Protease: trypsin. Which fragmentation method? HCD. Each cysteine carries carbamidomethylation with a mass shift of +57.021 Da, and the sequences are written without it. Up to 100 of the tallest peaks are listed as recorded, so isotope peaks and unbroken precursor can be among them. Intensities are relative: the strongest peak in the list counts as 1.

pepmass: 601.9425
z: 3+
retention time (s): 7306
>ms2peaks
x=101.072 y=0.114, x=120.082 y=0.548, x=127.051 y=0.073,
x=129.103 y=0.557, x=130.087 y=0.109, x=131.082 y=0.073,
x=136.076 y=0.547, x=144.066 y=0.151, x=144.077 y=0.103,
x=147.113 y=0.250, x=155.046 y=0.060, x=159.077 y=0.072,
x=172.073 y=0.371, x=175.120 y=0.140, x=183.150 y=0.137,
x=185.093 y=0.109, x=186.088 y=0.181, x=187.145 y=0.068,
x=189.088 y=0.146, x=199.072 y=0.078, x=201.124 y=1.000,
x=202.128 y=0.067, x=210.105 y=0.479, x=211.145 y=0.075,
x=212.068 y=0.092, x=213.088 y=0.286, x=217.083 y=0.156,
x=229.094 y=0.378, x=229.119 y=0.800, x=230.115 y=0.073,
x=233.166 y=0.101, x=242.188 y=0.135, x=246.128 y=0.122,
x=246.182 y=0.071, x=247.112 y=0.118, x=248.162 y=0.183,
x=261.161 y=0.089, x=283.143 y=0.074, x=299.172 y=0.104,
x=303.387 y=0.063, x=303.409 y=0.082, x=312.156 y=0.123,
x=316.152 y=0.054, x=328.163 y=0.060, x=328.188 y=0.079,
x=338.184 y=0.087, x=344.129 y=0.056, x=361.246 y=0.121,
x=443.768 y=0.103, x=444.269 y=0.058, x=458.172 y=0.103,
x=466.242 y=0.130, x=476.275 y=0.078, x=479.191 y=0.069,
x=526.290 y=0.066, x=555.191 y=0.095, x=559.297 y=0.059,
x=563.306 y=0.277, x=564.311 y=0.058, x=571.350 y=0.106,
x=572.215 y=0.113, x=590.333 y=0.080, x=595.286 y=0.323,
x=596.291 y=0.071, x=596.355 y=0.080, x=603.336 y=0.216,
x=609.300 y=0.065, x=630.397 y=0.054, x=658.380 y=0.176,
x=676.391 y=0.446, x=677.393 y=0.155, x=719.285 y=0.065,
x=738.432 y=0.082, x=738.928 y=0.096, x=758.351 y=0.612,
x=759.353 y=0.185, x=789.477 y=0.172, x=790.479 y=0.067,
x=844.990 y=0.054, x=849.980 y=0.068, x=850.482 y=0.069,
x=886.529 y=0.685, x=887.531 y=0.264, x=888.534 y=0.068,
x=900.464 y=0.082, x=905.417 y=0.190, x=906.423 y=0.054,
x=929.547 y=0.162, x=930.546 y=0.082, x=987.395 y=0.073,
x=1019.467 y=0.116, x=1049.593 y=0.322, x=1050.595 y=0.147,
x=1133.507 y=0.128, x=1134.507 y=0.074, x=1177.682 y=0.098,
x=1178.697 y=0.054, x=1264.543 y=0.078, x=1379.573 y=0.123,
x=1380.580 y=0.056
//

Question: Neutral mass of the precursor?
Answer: 1802.806 Da, found by subtracting 1.00728 from the m/z and multiplying the difference by 3.

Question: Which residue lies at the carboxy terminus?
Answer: Arginine (R)

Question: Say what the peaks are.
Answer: y1 175.120 | y2 338.184 | y3 466.242 | y4 595.286 | y5 758.351 | y6 905.417 | y7 1019.467 | y8 1133.507 | y9 1264.543 | y10 1379.573 | b2 229.119 | b3 328.188 | a2 201.124 | internal-VPD 312.156 | internal-PDM 344.129 | internal-PDMN 458.172 | internal-PDMNN 572.215 | internal-PDMNNF 719.285 | imm(Q) 101.072 | imm(F) 120.082 | imm(Y) 136.076 | a2 isotope 202.128 | y4 isotope 596.291 | y5 isotope 759.353 | y6 isotope 906.423 | y8 isotope 1134.507 | y10 isotope 1380.580

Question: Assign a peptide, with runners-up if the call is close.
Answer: DLVPDMNNFYEQYR
Posterior probability: 0.99
Likely interfering peptide: NGGVGQLKYPLLSDLTK, 3+, precursor 601.68. Ions: y1 147.113 | b2 172.073 | b3 229.094 | y2 248.162 | b4 328.163 | y3 361.246 | y4 476.275 | y5 563.306 | y6 676.391 | y7 789.477 | y8 886.529 | y9 1049.593 | y10 1177.682